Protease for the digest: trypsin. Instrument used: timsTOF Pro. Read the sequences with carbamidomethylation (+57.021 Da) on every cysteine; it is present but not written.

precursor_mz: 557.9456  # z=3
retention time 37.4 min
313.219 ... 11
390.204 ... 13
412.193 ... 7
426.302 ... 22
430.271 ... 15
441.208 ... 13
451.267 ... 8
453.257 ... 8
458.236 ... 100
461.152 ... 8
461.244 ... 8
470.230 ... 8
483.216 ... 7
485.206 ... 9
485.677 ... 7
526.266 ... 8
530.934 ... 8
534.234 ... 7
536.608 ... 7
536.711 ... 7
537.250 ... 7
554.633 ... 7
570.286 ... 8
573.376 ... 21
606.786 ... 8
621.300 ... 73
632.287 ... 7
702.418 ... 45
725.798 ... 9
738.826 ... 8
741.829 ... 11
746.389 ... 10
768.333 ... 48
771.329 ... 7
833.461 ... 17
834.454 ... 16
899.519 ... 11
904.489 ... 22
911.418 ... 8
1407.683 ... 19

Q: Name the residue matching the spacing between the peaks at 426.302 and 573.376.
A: A difference of 147.074 is observed; it matches phenylalanine (F), residue mass 147.068.

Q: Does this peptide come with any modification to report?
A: Yes, the peptide is modified: oxidation on M9.

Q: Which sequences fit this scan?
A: KAILFEMAM[Oxidation]YPGER 0.99

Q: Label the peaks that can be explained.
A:
313.219,b3
390.204,int(LFE)
426.302,b4
441.208,y4-NH3
458.236,y4
526.266,b9²⁺
573.376,b5
621.300,y5
702.418,b6
768.333,y6
833.461,b7
904.489,b8

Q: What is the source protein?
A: Xaa-pro dipeptidyl-peptidase (CCNA_02237, A0A0H3CBJ5), residues 697 to 710.

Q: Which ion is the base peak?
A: The peak at m/z 458.236 is y4: the last 4 residues (PGER), charge 1+.

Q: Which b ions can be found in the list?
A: b3, b4, b5, b6, b7, b8 and b9.